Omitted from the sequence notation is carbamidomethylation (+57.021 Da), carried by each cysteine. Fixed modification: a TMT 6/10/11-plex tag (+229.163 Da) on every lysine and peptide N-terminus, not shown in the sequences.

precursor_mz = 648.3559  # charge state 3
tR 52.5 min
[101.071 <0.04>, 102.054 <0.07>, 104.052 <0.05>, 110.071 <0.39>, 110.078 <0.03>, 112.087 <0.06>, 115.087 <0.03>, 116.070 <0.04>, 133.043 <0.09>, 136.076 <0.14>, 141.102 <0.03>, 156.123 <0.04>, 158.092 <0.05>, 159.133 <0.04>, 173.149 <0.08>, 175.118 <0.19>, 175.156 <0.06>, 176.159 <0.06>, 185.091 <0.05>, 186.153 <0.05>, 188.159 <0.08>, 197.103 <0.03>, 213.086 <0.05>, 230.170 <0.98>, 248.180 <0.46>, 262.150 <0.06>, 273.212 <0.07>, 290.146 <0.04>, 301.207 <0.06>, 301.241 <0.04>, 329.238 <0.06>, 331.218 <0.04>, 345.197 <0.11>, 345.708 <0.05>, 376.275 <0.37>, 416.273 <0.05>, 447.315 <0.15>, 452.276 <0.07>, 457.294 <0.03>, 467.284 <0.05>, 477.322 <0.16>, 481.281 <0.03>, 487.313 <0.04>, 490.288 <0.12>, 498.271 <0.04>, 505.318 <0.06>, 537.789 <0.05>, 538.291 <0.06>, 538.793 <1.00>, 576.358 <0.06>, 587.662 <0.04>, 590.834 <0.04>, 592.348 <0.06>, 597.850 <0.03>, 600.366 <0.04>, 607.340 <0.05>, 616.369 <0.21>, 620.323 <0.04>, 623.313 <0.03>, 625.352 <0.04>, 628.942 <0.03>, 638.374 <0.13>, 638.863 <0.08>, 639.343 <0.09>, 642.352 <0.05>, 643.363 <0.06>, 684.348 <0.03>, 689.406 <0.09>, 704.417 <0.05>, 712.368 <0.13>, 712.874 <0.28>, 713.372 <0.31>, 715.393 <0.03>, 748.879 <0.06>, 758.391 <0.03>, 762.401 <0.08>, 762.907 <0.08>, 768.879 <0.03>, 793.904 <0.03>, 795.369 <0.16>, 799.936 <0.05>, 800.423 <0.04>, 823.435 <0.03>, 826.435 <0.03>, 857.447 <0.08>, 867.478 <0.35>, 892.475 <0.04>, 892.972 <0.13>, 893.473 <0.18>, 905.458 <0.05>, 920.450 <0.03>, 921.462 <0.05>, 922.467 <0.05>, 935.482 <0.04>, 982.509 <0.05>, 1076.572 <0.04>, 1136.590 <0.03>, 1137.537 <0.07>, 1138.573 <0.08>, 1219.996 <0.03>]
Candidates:
* DVCKN(deam)YQEAK (confidence 99%)
PTMs: deamidation on N5 | Chemical formula: C76[13C]12H142N17[15N]3O26S | Error: +1.0 ppm | Bond coverage: 7 of 9 | Protein match: Albumin (ALB, P02769) | Organism: Bos taurus | Neutral mass: 1942.046 Da
Fragment assignments: 376.28 -> y1, 447.32 -> y2, 576.36 -> y3, 704.42 -> y4, 867.48 -> y5, 982.51 -> y6, 799.94 -> y9^2+, 345.20 -> b1, 481.28 -> b4^2+, 1076.57 -> b5, 538.79 -> b5^2+, 620.32 -> b6^2+, 684.35 -> b7^2+, 748.88 -> b8^2+, 416.27 -> a2, 642.35 -> precursor-H2O^3+, 101.07 -> Imm-Q, 102.05 -> Imm-E, 133.04 -> Imm-C(cam), 136.08 -> Imm-Y, 230.17 -> tag ion

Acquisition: Sample: Bos taurus. The peptides result from digestion with trypsin. Measured on Q Exactive.